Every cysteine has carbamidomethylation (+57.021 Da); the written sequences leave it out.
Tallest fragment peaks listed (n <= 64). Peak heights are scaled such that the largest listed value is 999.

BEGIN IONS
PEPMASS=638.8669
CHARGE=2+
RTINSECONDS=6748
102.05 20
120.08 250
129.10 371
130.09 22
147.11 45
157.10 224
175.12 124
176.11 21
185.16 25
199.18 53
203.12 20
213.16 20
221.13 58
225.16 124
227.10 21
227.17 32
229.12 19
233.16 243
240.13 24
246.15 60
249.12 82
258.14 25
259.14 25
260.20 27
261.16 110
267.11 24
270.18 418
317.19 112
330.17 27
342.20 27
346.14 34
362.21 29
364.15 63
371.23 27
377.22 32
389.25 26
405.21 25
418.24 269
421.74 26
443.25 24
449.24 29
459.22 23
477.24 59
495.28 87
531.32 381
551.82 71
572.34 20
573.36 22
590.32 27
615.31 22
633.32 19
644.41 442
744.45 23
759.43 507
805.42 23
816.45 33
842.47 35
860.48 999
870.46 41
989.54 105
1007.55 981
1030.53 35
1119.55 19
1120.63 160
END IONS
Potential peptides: {"GVIFTDILTAAR": "99%"}
PTMs: none; Mass error: +0.4 ppm; Cleavages seen: 10 of 11; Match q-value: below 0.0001; Precursor neutral mass: 1275.719 Da; Residues whose order the peaks leave open: G1-V2
Peak identities:
immonium F	120.08
a2+	129.10
b2+	157.10
y1+	175.12
int(VI-CO)	185.16
int(IL-CO)	199.18
int(VI)	213.16
int(FT-CO)	221.13
int(IL)	227.17
int(IF-CO)	233.16
y2+	246.15
int(FT)	249.12
int(IF)	261.16
b3+	270.18
y3+	317.19
int(TDI)	330.17
int(DIL)	342.20
int(FTD-H2O)	346.14
int(IFT)	362.21
int(FTD)	364.15
y4+	418.24
y8-H2O++	421.74
int(TDIL)	443.25
int(IFTD)	477.24
y9-H2O++	495.28
y5+	531.32
y10-H2O++	551.82
b6-H2O+	615.31
b6+	633.32
y6+	644.41
y7+	759.43
y8-H2O+	842.47
y8+	860.48
y9-H2O+	989.54
y9+	1007.55
y10+	1120.63

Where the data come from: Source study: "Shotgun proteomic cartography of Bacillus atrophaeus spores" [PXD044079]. Sample organism: Bacillus atrophaeus ATCC 9372. Conditions of this sample: strain: ATCC 9372; material: spores; extract: SDS-PAGE single band, trypsin digest. The digestion used trypsin. The mass spectrometer used for acquisition was Q Exactive HF.